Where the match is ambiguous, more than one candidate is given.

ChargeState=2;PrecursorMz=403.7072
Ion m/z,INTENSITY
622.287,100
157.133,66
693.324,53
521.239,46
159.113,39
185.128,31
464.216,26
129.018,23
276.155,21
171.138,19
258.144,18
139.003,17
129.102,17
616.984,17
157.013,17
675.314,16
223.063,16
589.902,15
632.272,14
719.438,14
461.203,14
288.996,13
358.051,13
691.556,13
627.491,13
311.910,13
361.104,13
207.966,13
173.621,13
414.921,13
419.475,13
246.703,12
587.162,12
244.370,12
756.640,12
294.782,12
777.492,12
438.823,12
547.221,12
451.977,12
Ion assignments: [(276.155, "y2+ +EK"), (464.216, "y4+ +GM"), (521.239, "y5+ +G"), (622.287, "y6+ +T"), (693.324, "y7+ +A"), (185.128, "b2+ +LA"), (129.102, "y1-H2O+"), (258.144, "y2-H2O+"), (675.314, "y7-H2O+"), (157.133, "a2+")]
Proposed sequence: LATGGMEK
Confidence in the match: 0.99
Monoisotopic mass: 805.4004 Da; Mass error: -0.7 ppm; Cleavages seen: 5 of 7; Protein: Serine-threonine kinase receptor-associated protein (CHLRE_06g302750v5, A8INH7); Protein positions: 115-122; Neutral mass: 805.400 Da; Order not shown by the fragments: G5-M6, E7-K8

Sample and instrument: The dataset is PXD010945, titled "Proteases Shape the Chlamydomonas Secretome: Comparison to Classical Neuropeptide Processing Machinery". Sample from Chlamydomonas reinhardtii. The sample: material: soluble secretome of mating gametes; extract: SDS-PAGE gel slice, tryptic digest. Proteins were digested with trypsin. The instrument was Orbitrap Fusion.